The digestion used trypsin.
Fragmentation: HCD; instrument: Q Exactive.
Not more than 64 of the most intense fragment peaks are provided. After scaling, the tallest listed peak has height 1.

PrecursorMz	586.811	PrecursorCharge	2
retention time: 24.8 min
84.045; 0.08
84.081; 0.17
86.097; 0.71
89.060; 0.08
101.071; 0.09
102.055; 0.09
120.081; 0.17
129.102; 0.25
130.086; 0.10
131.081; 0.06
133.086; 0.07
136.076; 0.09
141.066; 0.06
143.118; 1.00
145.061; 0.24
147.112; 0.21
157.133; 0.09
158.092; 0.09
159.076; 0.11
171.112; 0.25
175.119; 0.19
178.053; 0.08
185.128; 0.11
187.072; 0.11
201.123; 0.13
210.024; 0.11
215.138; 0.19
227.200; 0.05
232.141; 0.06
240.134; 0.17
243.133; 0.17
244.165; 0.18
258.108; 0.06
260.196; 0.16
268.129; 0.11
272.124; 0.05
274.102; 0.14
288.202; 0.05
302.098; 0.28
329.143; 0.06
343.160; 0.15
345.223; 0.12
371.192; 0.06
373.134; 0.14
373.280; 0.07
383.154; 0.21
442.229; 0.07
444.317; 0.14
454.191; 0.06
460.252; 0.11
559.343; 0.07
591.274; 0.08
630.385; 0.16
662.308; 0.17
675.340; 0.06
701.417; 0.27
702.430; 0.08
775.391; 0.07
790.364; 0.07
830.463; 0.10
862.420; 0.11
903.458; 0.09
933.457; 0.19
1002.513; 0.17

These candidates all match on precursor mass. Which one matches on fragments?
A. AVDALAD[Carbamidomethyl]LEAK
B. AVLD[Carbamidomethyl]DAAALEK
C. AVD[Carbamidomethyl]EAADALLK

Select C (AVD[Carbamidomethyl]EAADALLK). Match counts for b and y ions: 3 for A, 3 for B and 11 for C.

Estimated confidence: strong
Annotated peaks:
84.045  immonium E-H2O
84.081  immonium K-NH3
86.097  immonium L/I
102.055  immonium E
129.102  y1-H2O
130.086  y1-NH3
143.118  a2
147.112  y1
171.112  b2
258.108  int AAD
260.196  y2
272.124  int EAA
329.143  int AADA
343.160  b3
371.192  int ADAL
373.134  int D[Carbamidomethyl]EA
373.280  y3
444.317  y4
454.191  b4-H2O
559.343  y5
630.385  y6
701.417  y7
830.463  y8
1002.513  y9